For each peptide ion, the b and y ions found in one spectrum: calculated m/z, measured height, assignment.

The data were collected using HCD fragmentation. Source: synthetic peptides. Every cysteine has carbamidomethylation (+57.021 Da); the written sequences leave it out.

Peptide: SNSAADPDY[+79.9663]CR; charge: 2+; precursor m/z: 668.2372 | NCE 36
175.119=4 = y1+;
202.082=20 = b2+;
289.114=8 = b3+;
335.150=2 = y2+;
360.151=2 = b4+;
395.633=13 = y5++;
578.179=16 = y3+;
693.206=4 = y4+;
790.259=100 = y5+;
905.286=13 = y6+;
976.323=12 = y7+;
1047.360=5 = y8+;
1134.392=5 = y9+

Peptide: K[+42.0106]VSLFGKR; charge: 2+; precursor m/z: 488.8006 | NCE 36
175.119=41 = y1+;
270.181=10 = b2+;
357.213=6 = b3+;
360.235=8 = y3+;
470.297=1 = b4+;
507.304=17 = y4+;
620.388=13 = y5+;
707.420=100 = y6+;
806.488=24 = y7+

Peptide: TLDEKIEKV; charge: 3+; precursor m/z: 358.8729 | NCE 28
118.086=37 = y1+;
215.139=33 = b2+;
246.181=57 = y2+;
308.705=20 = y5++;
330.166=10 = b3+;
373.226=34 = y6++;
375.224=30 = y3+;
430.740=100 = y7++;
487.282=46 = y8++;
488.308=44 = y4+;
587.304=6 = b5+;
616.403=43 = y5+;
745.445=22 = y6+;
860.472=38 = y7+

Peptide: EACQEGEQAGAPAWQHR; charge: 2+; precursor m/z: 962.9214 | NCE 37
175.119=30 = y1+;
312.178=21 = y2+;
361.118=14 = b3+;
440.236=15 = y3+;
626.316=16 = y4+;
794.406=100 = y6+;
865.443=18 = y7+;
922.464=66 = y8+;
993.501=54 = y9+;
1121.560=32 = y10+;
1250.603=6 = y11+;
1307.624=47 = y12+;
1436.667=19 = y13+

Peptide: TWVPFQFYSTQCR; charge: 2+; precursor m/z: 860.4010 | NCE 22
288.134=74 = b2+;
335.150=2 = y2+;
387.203=39 = b3+;
463.208=2 = y3+;
564.256=2 = y4+;
651.288=7 = y5+;
667.303=100 = y10++;
716.838=33 = y11++;
759.382=3 = b6+;
814.351=6 = y6+;
906.451=2 = b7+;
961.420=7 = y7+;
1089.478=4 = y8+;
1236.547=2 = y9+;
1333.599=74 = y10+;
1432.668=7 = y11+

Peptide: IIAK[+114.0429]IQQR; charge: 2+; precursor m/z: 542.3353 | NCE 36
175.119=9 = y1+;
227.175=12 = b2+;
303.178=6 = y2+;
393.733=3 = y5++;
429.251=5 = y6++;
431.236=16 = y3+;
485.793=2 = y7++;
540.350=1 = b4+;
544.320=30 = y4+;
786.458=21 = y5+;
857.495=100 = y6+;
970.579=14 = y7+

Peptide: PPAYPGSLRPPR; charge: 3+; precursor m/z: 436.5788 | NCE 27
195.113=1 = b2+;
369.224=3 = y3+;
429.213=1 = b4+;
440.262=20 = y8++;
521.793=17 = y9++;
557.312=29 = y10++;
605.838=100 = y11++;
879.516=2 = y8+

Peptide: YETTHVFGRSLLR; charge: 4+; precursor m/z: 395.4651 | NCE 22
293.113=12 = b2+;
316.531=1 = y8+++;
316.637=2 = b5++;
351.224=3 = y6++;
362.217=20 = y9+++;
395.900=16 = y10+++;
424.759=26 = y7++;
429.582=100 = y11+++;
431.219=5 = b11+++;
472.597=78 = y12+++;
474.293=28 = y8++;
542.822=16 = y9++;
593.346=7 = y10++;
632.267=2 = b5+

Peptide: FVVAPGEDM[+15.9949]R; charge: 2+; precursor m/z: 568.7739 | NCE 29
175.119=2 = y1+;
247.144=83 = b2+;
322.154=17 = y2+;
346.213=37 = b3+;
360.653=64 = y6++;
396.171=10 = y7++;
417.250=8 = b4+;
437.181=2 = y3+;
623.245=7 = y5+;
720.298=100 = y6+;
791.335=42 = y7+;
890.404=54 = y8+

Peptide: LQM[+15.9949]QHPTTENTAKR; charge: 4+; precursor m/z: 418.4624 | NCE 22
175.119=1 = y1+;
238.153=1 = y4++;
242.150=13 = b2+;
295.174=4 = y5++;
303.214=3 = y2+;
327.655=5 = b5++;
339.849=37 = y9+++;
374.251=4 = y3+;
385.535=3 = y10+++;
389.185=2 = b3+;
428.221=3 = y11+++;
460.743=4 = y8++;
475.299=2 = y4+;
477.229=100 = b8++;
509.270=31 = y9++;
519.919=49 = y13+++;
541.750=2 = b9++;
577.799=4 = y10++;
589.342=2 = y5+;
598.772=2 = b10++;
654.303=7 = b5+;
819.432=1 = y7+

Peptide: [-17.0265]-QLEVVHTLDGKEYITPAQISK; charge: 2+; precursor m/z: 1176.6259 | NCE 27
147.113=3 = y1+;
234.145=10 = y2+;
347.229=13 = y3+;
354.166=16 = b3+;
453.234=36 = b4+;
475.287=12 = y4+;
546.325=3 = y5+;
552.303=11 = b5+;
643.377=100 = y6+;
689.362=34 = b6+;
744.425=56 = y7+;
790.409=22 = b7+;
857.509=9 = y8+;
900.978=18 = y16++;
903.493=8 = b8+;
950.512=4 = y17++;
1003.515=6 = b18++;
1018.520=42 = b9+;
1020.572=16 = y9+;
1060.057=7 = b19++;
1075.542=4 = b10+;
1149.615=15 = y10+;
1203.637=10 = b11+;
1277.710=6 = y11+;
1334.731=24 = y12+;
1449.758=9 = y13+;
1495.743=6 = b13+;
1562.842=7 = y14+;
1608.827=9 = b14+;
1663.890=7 = y15+;
1709.875=7 = b15+

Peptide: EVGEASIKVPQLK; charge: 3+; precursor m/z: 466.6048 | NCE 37
147.113=20 = y1+;
229.118=2 = b2+;
260.197=21 = y2+;
286.140=2 = b3+;
356.739=5 = y6++;
388.255=5 = y3+;
413.281=2 = y7++;
456.797=8 = y8++;
485.308=100 = y4+;
492.316=14 = y9++;
556.837=2 = y10++;
584.377=28 = y5+;
585.348=16 = y11++;
712.472=28 = y6+;
825.556=7 = y7+;
912.588=7 = y8+;
983.625=5 = y9+

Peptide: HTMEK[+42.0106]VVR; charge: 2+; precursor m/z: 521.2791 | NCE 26
175.119=14 = y1+;
239.114=62 = b2+;
274.187=2 = y2+;
370.154=4 = b3+;
373.256=4 = y3+;
452.750=3 = y7++;
499.197=4 = b4+;
543.361=10 = y4+;
669.302=3 = b5+;
672.404=19 = y5+;
768.371=6 = b6+;
803.444=100 = y6+;
867.439=6 = b7+;
904.492=100 = y7+